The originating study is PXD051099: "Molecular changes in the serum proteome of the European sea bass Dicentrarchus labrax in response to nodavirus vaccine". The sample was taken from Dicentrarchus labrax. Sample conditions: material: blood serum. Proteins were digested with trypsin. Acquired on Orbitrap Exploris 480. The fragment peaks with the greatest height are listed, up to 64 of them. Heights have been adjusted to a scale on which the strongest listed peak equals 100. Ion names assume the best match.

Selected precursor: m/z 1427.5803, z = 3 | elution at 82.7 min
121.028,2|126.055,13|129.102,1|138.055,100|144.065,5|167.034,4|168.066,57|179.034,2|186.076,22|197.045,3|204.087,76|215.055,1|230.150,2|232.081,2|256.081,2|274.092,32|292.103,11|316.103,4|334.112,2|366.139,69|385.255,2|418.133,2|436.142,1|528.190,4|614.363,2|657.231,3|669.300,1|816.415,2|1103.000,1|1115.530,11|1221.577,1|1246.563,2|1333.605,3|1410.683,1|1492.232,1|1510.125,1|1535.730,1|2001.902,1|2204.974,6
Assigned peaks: 385.255: y3; 614.363: y6; 816.415: y8; 1115.530: y11; 1246.563: y12; 1333.605: y13; 669.300: b5; 138.055: ox HexNAc fragment; 144.065: ox HexNAc fragment; 168.066: ox HexNAc-2H2O; 186.076: ox HexNAc-H2O; 204.087: ox HexNAc; 274.092: ox NeuAc-H2O; 292.103: ox NeuAc; 366.139: ox HexHexNAc; 528.190: ox Hex2HexNAc; 657.231: ox HexHexNAcNeuAc; 1103.000: Y1++; 2001.902: Y0; 2204.974: Y1
Plausible peptides:
#1 YFIN(HexNAc5Hex6NeuAc1)MSMPSDSDSAAPLR | 90%
Elemental formula: C173H274N28O92S2 | Precursor mass error: +3.0 ppm | Protein match: Saxitoxin and tetrodotoxin-binding protein 1 (A0A8C4IPC3) | Stretches of unproven order: Y1-M5, P8-D10, S11-D12, S13-A15, P16-R18